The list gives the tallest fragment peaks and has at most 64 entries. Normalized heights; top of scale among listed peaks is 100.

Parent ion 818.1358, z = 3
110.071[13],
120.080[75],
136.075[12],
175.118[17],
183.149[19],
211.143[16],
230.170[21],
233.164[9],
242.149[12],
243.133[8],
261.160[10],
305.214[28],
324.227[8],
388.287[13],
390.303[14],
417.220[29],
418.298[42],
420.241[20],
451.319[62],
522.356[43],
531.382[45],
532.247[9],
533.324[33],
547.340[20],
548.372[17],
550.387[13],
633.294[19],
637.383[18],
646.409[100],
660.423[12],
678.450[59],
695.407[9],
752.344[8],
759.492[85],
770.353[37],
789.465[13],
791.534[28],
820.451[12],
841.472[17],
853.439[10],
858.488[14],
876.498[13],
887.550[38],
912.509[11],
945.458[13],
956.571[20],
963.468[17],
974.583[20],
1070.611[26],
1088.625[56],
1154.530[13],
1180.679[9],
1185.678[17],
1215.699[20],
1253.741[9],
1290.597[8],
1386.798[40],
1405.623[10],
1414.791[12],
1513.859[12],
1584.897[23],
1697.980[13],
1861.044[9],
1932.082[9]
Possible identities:
* [TMTpro]-DIILQSNPLLEAFGN[Deamidated]AK[TMTpro]: near certain
PTMs: a TMTpro tag on the N-terminus, deamidation on N15 and a TMTpro tag on K17
Formula: C99[13C]14H184N22[15N]4O33
Share of listed intensity explained: 50%
Bonds covered: 13 of 16
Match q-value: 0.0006
Fragment ions: 646.41 b3+, 759.49 b4+, 120.08 imm F, 451.32 y1+, 1088.63 b7+, 522.36 y2+, 887.55 b5+, 533.32 b2+, 305.21 intact tag, 1070.61 b7-H2O+, 956.57 b6-H2O+, 420.24 b1+, 974.58 b6+, 183.15 PL-CO internal, 637.38 y3+, 1185.68 b8+, 841.47 y5+, 211.14 PL internal, 242.15 LQ internal, 912.51 y6+, 243.13 LE internal, 324.23 PLL internal

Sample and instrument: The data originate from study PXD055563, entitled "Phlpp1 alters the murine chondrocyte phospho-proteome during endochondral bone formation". Taxonomy: Mus musculus. Sample conditions: material: chondrocytes; extract: total protein (unenriched); fraction: 11. Enzyme: trypsin. What were the spectra measured on? Orbitrap Fusion Lumos.